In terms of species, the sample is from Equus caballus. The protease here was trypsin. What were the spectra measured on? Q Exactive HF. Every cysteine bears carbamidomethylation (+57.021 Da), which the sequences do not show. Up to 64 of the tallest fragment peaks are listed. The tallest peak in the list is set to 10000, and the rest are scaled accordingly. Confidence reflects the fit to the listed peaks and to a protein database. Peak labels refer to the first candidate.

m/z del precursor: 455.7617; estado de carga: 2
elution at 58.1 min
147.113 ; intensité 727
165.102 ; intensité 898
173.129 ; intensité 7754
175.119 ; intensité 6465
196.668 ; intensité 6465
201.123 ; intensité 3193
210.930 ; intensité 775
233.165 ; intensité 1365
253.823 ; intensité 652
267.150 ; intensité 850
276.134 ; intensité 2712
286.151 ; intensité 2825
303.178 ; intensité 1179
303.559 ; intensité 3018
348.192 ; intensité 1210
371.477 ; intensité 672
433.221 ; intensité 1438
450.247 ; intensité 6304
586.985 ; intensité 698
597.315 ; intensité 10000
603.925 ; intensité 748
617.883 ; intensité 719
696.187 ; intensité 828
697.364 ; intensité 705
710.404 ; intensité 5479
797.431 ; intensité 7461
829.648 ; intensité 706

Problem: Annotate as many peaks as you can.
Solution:
175.119  y1
303.178  y2
450.247  y3
597.315  y4
710.404  y5
797.431  y6
201.123  b2
286.151  y2-17
433.221  y3-17
173.129  a2
276.134  int FQ
348.192  int SLF

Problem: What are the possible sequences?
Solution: LSLFFQR
How sure: high
Lower-ranked matches: n/a

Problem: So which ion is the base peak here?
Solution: The peak at m/z 597.315 is the ion y4, which here means the last 4 residues (FFQR), charge 1+.

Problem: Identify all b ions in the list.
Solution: b2.

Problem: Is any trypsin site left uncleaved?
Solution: There are none.

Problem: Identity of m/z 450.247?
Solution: m/z 450.247 corresponds to y3, i.e. the last 3 residues (FQR), charge 1+.